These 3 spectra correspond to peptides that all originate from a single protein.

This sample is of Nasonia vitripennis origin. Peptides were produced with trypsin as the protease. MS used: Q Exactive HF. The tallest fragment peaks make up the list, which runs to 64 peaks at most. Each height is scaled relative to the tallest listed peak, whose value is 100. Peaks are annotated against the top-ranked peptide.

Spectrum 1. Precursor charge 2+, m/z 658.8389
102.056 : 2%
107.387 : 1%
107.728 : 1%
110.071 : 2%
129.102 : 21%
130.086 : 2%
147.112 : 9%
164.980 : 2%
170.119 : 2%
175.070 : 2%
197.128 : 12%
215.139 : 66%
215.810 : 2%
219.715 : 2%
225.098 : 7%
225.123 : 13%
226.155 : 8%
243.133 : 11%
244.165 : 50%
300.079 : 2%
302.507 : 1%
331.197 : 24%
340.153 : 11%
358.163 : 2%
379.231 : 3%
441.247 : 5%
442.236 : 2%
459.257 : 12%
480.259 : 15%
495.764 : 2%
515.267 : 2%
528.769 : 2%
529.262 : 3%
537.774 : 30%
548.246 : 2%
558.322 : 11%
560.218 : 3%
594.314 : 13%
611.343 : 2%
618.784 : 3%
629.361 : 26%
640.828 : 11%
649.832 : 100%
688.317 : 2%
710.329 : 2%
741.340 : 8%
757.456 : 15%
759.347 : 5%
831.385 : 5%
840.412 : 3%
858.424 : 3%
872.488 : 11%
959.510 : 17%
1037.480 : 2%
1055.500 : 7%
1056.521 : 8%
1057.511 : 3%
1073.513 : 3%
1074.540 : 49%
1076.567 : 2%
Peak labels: 649.832 p-H2O^2+; 215.139 a2; 244.165 y2; 1074.540 y10; 537.774 y10^2+; 629.361 y6; 331.197 y3; 129.102 y1-H2O; 959.510 y9; 480.259 y9^2+; 757.456 y7; 225.123 b2-H2O; 594.314 y11^2+; 459.257 y4; 558.322 y5; 340.153 b3-H2O; 243.133 b2; 872.488 y8; 147.112 y1; 1056.521 y10-H2O; 741.340 b7-H2O; 226.155 y2-H2O; 1055.500 b10-H2O; 441.247 y4-H2O; 759.347 b7; 1073.513 b10; 840.412 b8-H2O; 379.231 y7^2+; 529.262 y10-NH3^2+; 858.424 b8; 1057.511 y10-NH3; 560.218 b5; 442.236 y4-NH3; 130.086 y1-NH3; 358.163 b3; 528.769 y10-H2O^2+; 688.317 b6; 611.343 y6-H2O; 102.056 a1
Best hit: EIDSDKAVQSPK (prob. 99%)

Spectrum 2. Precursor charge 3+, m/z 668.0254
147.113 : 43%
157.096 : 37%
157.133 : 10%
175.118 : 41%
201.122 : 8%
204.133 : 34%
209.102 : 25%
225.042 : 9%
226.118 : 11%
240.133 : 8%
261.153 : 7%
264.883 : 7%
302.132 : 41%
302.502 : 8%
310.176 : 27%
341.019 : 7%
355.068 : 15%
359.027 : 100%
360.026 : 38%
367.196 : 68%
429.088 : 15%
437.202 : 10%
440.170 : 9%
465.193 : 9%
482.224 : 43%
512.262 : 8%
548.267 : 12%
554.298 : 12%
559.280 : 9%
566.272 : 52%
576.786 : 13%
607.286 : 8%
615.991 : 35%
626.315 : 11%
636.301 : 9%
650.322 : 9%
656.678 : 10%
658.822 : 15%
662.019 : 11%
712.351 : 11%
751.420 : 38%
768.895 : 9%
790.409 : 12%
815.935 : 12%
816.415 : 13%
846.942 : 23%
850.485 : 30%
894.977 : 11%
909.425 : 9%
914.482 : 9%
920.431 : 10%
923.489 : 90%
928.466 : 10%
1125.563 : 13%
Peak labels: 923.489 y16^2+; 147.113 y1; 751.420 y6; 157.096 b2; 615.991 y16^3+; 310.176 y2; 846.942 b16^2+; 576.786 b11^2+; 790.409 b15^2+; 815.935 y13^2+; 894.977 y15^2+; 626.315 b12^2+; 662.019 p-H2O^3+; 928.466 b17^2+; 914.482 y16-H2O^2+; 512.262 b10^2+
Best hit: GVGGTEKKEHEVTINLYK (prob. 99%)

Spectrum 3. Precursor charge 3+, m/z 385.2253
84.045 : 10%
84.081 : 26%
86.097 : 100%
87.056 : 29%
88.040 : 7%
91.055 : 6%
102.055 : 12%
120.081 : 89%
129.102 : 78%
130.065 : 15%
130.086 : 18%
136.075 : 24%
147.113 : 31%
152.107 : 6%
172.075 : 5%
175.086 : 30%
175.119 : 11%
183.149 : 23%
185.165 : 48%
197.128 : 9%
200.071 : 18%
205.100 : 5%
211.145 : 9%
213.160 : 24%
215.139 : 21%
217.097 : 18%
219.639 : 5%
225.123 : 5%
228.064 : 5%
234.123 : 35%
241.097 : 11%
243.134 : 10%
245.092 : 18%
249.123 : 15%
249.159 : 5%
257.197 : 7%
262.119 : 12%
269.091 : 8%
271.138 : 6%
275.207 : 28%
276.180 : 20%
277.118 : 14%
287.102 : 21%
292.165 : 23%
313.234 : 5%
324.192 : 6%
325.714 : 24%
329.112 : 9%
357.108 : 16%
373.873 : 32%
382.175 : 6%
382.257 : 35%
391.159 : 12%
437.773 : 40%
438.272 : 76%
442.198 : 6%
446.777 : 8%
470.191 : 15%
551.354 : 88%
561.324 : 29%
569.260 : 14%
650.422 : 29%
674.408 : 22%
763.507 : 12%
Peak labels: 86.097 immonium L/I; 120.081 immonium F; 551.354 y4; 129.102 y1-H2O; 438.272 y3; 185.165 internal LV-CO; 437.773 y7-H2O^2+; 234.123 a2; 382.257 y6^2+; 147.113 y1; 87.056 a1; 650.422 y5; 275.207 y2; 84.081 immonium K-NH3; 213.160 internal LV; 136.075 immonium Y; 325.714 y5^2+; 292.165 internal YK; 215.139 internal EL-CO; 276.180 y4^2+; 130.086 y1-NH3; 245.092 b2-NH3; 249.123 internal FE-CO; 277.118 internal FE; 262.119 b2; 391.159 b3; 763.507 y6; 102.055 immonium E; 243.134 internal EL; 84.045 immonium E-H2O; 446.777 y7^2+; 257.197 y2-H2O; 219.639 y3^2+; 225.123 internal EL-H2O
Best hit: NFELVLYKK (prob. 99%)

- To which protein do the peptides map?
  CS domain-containing protein (100114871, A0A7M7QHC0).

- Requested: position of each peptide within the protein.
  GVGGTEKKEHEVTINLYK (47-64), EIDSDKAVQSPK (65-76), NFELVLYKK (79-87).

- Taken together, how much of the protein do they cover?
  Coverage 22% (39/179 residues).